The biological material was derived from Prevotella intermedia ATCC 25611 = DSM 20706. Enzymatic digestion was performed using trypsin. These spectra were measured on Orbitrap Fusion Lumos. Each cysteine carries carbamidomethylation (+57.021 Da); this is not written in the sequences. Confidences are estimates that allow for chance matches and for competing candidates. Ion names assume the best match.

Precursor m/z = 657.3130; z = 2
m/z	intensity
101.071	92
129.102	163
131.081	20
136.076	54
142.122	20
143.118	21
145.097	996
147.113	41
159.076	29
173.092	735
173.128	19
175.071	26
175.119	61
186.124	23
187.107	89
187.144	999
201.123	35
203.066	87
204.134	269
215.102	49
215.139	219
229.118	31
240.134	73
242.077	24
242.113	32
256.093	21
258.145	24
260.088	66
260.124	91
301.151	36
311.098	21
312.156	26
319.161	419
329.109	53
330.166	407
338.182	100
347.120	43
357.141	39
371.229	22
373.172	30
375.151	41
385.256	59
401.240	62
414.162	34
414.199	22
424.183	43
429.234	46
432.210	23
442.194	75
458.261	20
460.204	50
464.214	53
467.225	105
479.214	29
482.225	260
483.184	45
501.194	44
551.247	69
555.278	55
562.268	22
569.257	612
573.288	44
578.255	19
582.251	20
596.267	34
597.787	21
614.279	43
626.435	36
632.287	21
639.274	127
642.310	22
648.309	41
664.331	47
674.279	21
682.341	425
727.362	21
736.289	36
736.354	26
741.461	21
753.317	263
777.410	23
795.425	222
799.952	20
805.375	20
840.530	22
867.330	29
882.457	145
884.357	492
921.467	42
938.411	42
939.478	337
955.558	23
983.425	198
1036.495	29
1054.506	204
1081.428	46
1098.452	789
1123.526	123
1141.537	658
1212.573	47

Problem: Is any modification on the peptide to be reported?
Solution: Yes, list deamidation on N11.

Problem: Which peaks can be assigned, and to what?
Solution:
- 147.113: y1+
- 204.134: y2+
- 319.161: y3+
- 482.225: y4+
- 569.257: y5+
- 682.341: y6+
- 795.425: y7+
- 882.457: y8+
- 939.478: y9+
- 1054.506: y10+
- 1141.537: y11+
- 1212.573: y12+
- 173.092: b2+
- 260.124: b3+
- 375.151: b4+
- 632.287: b7+
- 129.102: y1-H2O+
- 186.124: y2-H2O+
- 187.107: y2-NH3+
- 301.151: y3-H2O+
- 464.214: y4-H2O+
- 551.247: y5-H2O+
- 664.331: y6-H2O+
- 777.410: y7-H2O+
- 921.467: y9-H2O+
- 1036.495: y10-H2O+
- 1123.526: y11-H2O+
- 562.268: y11-H2O++
- 597.787: y12-H2O++
- 242.113: b3-H2O+
- 357.141: b4-H2O+
- 414.162: b5-H2O+
- 501.194: b6-H2O+
- 614.279: b7-H2O+
- 727.362: b8-H2O+
- 145.097: a2+
- 648.309: p-H2O++
- 131.081: int AS-CO
- 159.076: int AS
- 173.128: int SL-CO
- 175.071: int SD-CO
- 201.123: int SL
- 203.066: int SD
- 240.134: int GSL-H2O
- 242.077: int SDG-H2O
- 258.145: int GSL
- 260.088: int SDG
- 347.120: int SDGS
- 371.229: int GSLL
- 373.172: int DGSL
- 401.240: int SLLS
- 479.214: int LSYN[+0.9840]
- 136.076: immonium Y

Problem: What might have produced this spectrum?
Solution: TASDGSLLSYN[+0.9840]GK
Reliability: 99%
Competing matches: n/a

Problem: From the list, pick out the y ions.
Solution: y1, y2, y3, y4, y5, y6, y7, y8, y9, y10, y11 and y12.

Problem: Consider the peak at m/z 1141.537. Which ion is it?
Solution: The ion y11+ accounts for m/z 1141.537: the last 11 residues (SDGSLLSYNGK), charge 1+.

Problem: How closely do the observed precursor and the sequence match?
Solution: The deviation from the calculated m/z of 657.3146 is -2.5 ppm.